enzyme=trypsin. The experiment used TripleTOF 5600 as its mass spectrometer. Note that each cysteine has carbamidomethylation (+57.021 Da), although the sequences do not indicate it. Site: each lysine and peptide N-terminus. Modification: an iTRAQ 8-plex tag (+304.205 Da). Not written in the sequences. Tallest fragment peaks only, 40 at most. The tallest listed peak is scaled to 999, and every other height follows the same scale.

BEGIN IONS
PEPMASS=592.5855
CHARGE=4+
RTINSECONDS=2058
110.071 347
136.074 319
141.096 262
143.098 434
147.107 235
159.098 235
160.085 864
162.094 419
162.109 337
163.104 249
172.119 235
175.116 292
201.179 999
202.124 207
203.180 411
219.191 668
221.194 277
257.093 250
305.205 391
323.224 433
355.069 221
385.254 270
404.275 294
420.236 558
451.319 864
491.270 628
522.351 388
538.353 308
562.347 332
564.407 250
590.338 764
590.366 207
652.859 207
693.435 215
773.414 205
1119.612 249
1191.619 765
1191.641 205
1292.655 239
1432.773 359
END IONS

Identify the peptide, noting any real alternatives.
NMIREQDLQLEELK
Match confidence: 99%

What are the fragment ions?
451.32 y1
564.41 y2
652.86 b8²⁺
693.44 y3
773.41 b10²⁺
1191.62 b7
1432.77 b9

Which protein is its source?
General vesicular transport factor p115 (Uso1, Q9Z1Z0), residues 657 to 670.

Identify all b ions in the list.
b7, b8, b9 and b10.

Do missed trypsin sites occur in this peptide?
1 altogether: after R4.